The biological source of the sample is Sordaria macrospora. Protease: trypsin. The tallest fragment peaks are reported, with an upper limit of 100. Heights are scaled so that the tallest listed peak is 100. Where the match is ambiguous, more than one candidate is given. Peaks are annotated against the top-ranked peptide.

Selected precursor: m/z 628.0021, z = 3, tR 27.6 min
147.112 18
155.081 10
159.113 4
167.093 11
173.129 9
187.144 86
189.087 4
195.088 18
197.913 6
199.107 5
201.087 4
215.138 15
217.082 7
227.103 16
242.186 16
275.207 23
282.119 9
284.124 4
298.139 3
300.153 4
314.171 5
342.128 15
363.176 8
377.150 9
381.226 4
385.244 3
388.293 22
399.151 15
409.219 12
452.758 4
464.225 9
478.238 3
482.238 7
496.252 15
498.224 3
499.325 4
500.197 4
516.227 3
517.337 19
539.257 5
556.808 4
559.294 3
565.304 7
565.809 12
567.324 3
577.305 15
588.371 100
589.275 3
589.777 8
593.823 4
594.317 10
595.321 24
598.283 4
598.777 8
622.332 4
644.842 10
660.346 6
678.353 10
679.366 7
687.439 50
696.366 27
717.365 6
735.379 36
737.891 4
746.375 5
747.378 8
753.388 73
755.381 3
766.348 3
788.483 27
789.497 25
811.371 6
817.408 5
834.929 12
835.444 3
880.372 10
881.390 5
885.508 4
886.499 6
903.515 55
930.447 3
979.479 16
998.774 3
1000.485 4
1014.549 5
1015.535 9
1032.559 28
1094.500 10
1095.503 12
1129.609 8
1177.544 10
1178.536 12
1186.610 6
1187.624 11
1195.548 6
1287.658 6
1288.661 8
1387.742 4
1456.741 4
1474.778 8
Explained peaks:
147.112 → y1 +K
275.207 → y2 +K
388.293 → y3 +L
517.337 → y4 +E
588.371 → y5 +A
687.439 → y6 +V
788.483 → y7 +T
903.515 → y8 +D
1032.559 → y9 +E
1129.609 → y10 +P
565.304 → y10^2
1186.610 → y11 +G
593.823 → y11^2
1287.658 → y12 +T
594.317 → y17^3
215.138 → b2 +TI
409.219 → b4 +GH
496.252 → b5 +S
595.321 → b6 +V
696.366 → b7 +T
753.388 → b8 +G
979.479 → b10 +PE
1094.500 → b11 +D
1195.548 → b12 +T
598.283 → b12^2
499.325 → y4-H2O
885.508 → y8-H2O
886.499 → y8-NH3
1014.549 → y9-H2O
1015.535 → y9-NH3
1456.741 → y14-NH3
478.238 → b5-H2O
577.305 → b6-H2O
678.353 → b7-H2O
735.379 → b8-H2O
1177.544 → b12-H2O
589.275 → b12-H2O^2
187.144 → a2
381.226 → a4
567.324 → a6
622.332 → p-NH3^3
155.081 → GP internal
167.093 → GH-CO internal
189.087 → DT-CO internal
195.088 → GH internal
199.107 → PE-CO internal
201.087 → AE internal
217.082 → DT internal
227.103 → PE internal
242.186 → LK internal
282.119 → GHS internal
284.124 → GPE internal
300.153 → VAE internal
314.171 → AEL internal
342.128 → PED internal
399.151 → GPED internal
1095.503 → b11 M+1
1288.661 → y12 M+1
Match: TIGHSVTGPEDTVAELKK
Confidence: high, 99%
Chemical formula: C81H136N22O29 | Calculated mass: 1880.9844 Da | Mass error: +0.1 ppm | Intensity explained: 78% | Cleavages seen: 16 of 17 | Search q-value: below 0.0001 | Taxon: Sordaria macrospora | Observed mass: 1880.984 Da | Stretches of unproven order: G3-H4